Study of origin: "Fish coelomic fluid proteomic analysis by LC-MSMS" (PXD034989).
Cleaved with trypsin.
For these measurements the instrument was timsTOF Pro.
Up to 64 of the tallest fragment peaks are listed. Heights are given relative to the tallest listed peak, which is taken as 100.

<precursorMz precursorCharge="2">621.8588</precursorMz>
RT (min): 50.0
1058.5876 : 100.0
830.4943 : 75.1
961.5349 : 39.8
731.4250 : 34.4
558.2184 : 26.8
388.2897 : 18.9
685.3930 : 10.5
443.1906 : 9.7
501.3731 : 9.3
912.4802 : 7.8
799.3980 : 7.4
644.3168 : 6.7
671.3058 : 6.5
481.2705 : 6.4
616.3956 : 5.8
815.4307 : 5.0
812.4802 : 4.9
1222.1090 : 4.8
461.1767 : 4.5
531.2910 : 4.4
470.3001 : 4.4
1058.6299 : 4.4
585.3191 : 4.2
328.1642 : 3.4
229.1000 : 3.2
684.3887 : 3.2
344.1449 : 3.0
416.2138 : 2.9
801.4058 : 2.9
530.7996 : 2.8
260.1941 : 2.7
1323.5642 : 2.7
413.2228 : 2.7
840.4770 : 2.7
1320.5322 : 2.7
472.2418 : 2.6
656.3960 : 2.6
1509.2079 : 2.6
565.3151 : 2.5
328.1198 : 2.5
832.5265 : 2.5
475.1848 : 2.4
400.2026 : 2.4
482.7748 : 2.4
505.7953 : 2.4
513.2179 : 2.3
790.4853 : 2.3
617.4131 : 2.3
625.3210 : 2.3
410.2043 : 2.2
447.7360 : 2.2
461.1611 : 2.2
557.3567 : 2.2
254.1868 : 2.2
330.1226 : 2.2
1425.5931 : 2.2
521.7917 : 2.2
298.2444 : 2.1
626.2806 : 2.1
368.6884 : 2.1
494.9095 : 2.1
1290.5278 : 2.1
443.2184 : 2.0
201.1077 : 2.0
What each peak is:
m/z 1058.5876: y9
m/z 830.4943: y7
m/z 961.5349: y8
m/z 731.4250: y6
m/z 558.2184: int(PMVDD)
m/z 388.2897: y3
m/z 443.1906: int(PMVD)
m/z 501.3731: y4
m/z 671.3058: int(PMVDDI)
m/z 481.2705: y8²⁺
m/z 616.3956: y5
m/z 812.4802: y7-H2O
m/z 229.1000: int(PM)
m/z 344.1449: int(DDI)
m/z 260.1941: y2
m/z 413.2228: b4
m/z 565.3151: y10²⁺
m/z 254.1868: a3
Call: IAPMVDDIKLK
Assignment confidence: confident, 99%
Not ruled out: n/a
Elemental formula: C56H99N13O16S | Monoisotopic mass: 1241.7053 Da | Mass error: -1.8 ppm | Intensity explained: 70% | Backbone bonds with an ion: 9 of 10 | From protein: Apolipoprotein A-Ib (apoa1b, A0A8C9ZIM2) | Location: 236-246 | Neutral mass: 1241.703 Da | Order not shown by the fragments: L10-K11